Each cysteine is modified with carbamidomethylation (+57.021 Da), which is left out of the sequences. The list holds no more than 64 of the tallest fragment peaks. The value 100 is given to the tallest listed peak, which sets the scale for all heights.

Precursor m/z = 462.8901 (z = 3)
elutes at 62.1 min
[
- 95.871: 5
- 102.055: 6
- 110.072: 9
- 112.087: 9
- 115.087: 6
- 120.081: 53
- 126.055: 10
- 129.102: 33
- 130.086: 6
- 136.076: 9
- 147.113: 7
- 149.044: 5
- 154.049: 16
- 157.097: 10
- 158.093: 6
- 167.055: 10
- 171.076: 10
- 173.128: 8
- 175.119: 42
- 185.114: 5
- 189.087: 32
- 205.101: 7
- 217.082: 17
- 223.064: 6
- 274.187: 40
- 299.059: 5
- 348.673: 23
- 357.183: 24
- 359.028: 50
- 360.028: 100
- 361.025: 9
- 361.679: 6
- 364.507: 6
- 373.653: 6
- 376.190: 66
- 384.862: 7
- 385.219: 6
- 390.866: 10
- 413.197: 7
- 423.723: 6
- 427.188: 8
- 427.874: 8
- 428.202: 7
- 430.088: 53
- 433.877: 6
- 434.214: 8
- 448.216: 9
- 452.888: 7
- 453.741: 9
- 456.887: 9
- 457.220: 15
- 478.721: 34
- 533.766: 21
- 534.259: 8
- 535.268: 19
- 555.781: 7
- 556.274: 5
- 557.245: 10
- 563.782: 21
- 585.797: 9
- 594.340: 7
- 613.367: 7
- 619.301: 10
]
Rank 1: SETYAIAPIEVR plus a calcium ion in place of two protons (+37.947 Da), site not determined - 90%
Annotation:
  175.12 y1+
  274.19 y2+
  361.68 y6++
  453.74 y8++
  535.27 y9++
  357.18 y9+++
  585.80 y10++
  390.87 y10+++
  433.88 y11+++
  217.08 b2+
  158.09 y1-NH3+
  189.09 a2+
  456.89 precursor-H2O+++
  457.22 precursor-NH3+++
  102.06 imm(E)
  112.09 imm(R-NH3)
  136.08 imm(Y)
  434.21 y11+++ M+1

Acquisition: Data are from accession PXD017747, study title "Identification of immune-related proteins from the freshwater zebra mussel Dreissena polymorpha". Material from Dreissena polymorpha was analysed. Proteolysis was carried out with trypsin. What were the spectra measured on? Q Exactive HF.